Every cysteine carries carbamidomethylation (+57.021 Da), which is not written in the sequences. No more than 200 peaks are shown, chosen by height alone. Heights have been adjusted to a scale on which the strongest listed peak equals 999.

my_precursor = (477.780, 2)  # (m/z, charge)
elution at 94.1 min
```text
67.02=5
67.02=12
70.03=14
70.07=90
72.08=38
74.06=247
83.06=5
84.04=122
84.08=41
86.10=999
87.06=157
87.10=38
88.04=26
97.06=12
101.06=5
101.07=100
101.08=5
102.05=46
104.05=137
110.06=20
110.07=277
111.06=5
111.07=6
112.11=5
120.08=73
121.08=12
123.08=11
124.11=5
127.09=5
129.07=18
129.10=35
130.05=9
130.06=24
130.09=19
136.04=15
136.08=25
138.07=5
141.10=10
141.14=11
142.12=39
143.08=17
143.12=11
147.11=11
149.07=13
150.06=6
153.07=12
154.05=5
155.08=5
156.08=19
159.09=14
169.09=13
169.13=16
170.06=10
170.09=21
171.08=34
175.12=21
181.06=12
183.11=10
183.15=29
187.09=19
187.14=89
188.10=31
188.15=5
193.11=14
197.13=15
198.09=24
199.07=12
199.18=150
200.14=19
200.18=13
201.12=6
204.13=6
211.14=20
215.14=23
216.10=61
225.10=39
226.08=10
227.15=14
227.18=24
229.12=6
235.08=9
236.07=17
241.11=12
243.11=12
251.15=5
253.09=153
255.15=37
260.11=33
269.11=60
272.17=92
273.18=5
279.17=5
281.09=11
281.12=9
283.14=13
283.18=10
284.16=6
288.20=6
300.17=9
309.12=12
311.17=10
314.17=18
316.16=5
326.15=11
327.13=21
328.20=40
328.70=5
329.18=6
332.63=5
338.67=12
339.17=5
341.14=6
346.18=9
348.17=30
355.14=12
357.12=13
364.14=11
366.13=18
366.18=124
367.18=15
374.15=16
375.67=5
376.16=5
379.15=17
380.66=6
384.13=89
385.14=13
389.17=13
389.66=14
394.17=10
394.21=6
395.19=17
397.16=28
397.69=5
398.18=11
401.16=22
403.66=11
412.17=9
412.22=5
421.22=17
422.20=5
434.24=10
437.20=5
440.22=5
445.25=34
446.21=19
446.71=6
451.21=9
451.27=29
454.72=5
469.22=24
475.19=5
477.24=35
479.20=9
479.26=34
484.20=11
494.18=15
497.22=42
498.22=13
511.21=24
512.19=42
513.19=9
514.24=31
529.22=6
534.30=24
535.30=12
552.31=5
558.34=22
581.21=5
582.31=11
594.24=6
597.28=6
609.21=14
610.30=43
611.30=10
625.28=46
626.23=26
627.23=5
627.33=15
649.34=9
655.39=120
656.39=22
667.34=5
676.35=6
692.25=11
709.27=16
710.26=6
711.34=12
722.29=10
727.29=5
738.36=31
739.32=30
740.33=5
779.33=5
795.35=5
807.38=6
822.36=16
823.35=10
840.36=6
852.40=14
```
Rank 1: WIPLVNGR
Posterior probability: 98%
Other candidates: none
Modifications: none
Chemical formula: C45H71N13O10
Share of listed intensity explained: 29%
Bond coverage: 5 of 7
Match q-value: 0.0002
Protein match: Mitochondrial Rho GTPase 2 (Rhot2, Q8JZN7)
Position in protein: 97-104
Species: Mus musculus
Measured neutral mass: 953.545 Da
Residues the ladder does not order: W1-I2, N6-G7
Peaks accounted for: [(175.12, "y1"), (346.18, "y3"), (445.25, "y4"), (558.34, "y5"), (655.39, "y6"), (328.20, "y6(2+)"), (300.17, "b2"), (272.17, "a2"), (70.07, "immonium P"), (72.08, "immonium V"), (86.10, "immonium L/I"), (87.06, "immonium N"), (159.09, "immonium W"), (87.10, "immonium L/I+i"), (273.18, "a2+i"), (328.70, "y6(2+)+i"), (656.39, "y6+i")]

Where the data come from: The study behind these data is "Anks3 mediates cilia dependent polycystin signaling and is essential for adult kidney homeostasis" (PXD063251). This sample is of Mus musculus origin. Conditions of this sample: strain: Pkd1 flox/flox; Pax8rtTA; TetOCre; material: primary kidney cell culture; extract: anti-Anks3 immunoprecipitate, 75 kDa gel band. Digestion: trypsin. Data acquired on Q Exactive Plus.